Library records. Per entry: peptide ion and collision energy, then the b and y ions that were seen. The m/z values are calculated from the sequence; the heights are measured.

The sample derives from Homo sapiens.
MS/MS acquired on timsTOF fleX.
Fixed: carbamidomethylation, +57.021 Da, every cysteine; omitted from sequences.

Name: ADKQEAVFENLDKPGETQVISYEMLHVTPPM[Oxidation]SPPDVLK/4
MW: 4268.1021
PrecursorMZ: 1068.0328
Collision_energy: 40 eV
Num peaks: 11
572.2675 100 b5
599.3128 72 y11++
742.3730 26 b7
1018.4840 42 b9
1029.0077 41 y18++
1085.5498 31 y19++
1096.5707 35 y10
1150.5739 64 b21++
1197.6184 30 y11
1391.1956 45 y25++
1433.7457 9 y13

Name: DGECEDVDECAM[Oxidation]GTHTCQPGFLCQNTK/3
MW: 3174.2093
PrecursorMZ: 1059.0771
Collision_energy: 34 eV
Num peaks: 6
532.7633 100 y9++
650.2927 48 y5
920.2938 24 b8
1049.3364 18 b9
1185.9822 62 y20++
1293.0298 40 y22++

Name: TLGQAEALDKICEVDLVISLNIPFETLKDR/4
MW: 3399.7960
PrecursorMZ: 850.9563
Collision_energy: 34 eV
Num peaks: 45
272.1605 32 b3
290.1459 31 y2
400.2191 35 b4
471.2562 29 b5
503.2718 54 y8++
559.8138 12 y9++
570.8166 40 b11++
600.2988 25 b6
616.8353 41 y10++
632.3726 30 y5
650.8319 52 b12++
671.3359 18 b7
673.3774 30 y11++
715.3532 39 b13++
716.8934 39 y12++
764.8875 39 b14++
773.4354 100 y13++
784.4199 29 b8
822.4009 43 b15++
822.9696 38 y14++
878.9429 42 b16++
879.5117 36 y15++
899.4469 28 b9
908.4836 32 y7
928.4771 36 b17++
937.0251 91 y16++
985.0192 37 b18++
986.5593 33 y17++
1005.5364 77 y8
1027.5419 23 b10
1028.5352 24 b19++
1051.0806 28 y18++
1118.6205 25 y9
1131.0959 30 y19++
1140.6260 37 b11
1187.6379 5 y20++
1198.6407 35 b22++
1232.6633 5 y10
1300.6566 28 b12
1345.7474 22 y11
1365.7410 5 y23++
1429.6992 5 b13
1432.7794 13 y12
1528.7676 24 b14
1545.8635 19 y13

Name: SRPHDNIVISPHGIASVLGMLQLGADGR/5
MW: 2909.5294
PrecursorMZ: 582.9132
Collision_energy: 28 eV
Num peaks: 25
232.1404 44 y2
294.6586 92 y6++
347.1674 34 y3
354.1646 64 b6++
418.2045 68 y4
460.2408 30 b8++
475.2260 64 y5
588.3100 54 y6
608.8253 38 b11++
677.3547 52 b12++
705.8655 33 b13++
707.3220 47 b6
716.3686 74 y7
762.4075 62 b14++
829.4526 34 y8
841.4421 71 b16++
890.9763 72 b17++
919.4744 15 b8
947.5183 34 b18++
976.0291 100 b19++
1017.5146 42 y10
1032.5585 50 b9
1041.5493 41 b20++
1098.0913 22 b21++
1119.5906 38 b10

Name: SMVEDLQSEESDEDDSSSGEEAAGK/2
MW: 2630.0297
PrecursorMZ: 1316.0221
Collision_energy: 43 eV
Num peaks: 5
661.3151 37 y7
675.3018 36 b6
748.3472 20 y8
922.4113 41 y10
1235.5096 100 b11